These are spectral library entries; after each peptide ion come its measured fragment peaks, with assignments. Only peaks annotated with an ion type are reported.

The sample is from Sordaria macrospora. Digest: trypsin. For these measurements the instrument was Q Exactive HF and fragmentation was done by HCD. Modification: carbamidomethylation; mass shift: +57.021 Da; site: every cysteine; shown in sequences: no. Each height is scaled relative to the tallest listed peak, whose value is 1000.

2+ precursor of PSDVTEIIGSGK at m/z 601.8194
mz:84.045 ab:120 immonium E-H2O,
mz:84.082 ab:274 immonium K-NH3,
mz:86.097 ab:1000 immonium L/I,
mz:129.103 ab:468 y1-H2O,
mz:130.087 ab:148 y1-NH3,
mz:143.118 ab:375 int(IG-CO),
mz:147.113 ab:153 y1,
mz:157.098 ab:399 a2,
mz:171.113 ab:129 int(IG),
mz:185.093 ab:463 b2,
mz:204.136 ab:251 y2,
mz:231.098 ab:83 int(TE),
mz:240.136 ab:129 int(IGS-H2O),
mz:258.145 ab:120 int(IGS),
mz:282.110 ab:134 b3-H2O,
mz:300.119 ab:760 b3,
mz:330.178 ab:83 y4-H2O,
mz:348.188 ab:502 y4,
mz:371.193 ab:256 a4,
mz:399.188 ab:141 b4,
mz:461.270 ab:411 y5,
mz:574.358 ab:91 y6,
mz:804.454 ab:478 y8,
mz:903.507 ab:92 y9,
mz:1018.540 ab:120 y10,
mz:1105.566 ab:331 y11
How sure: confident, 99%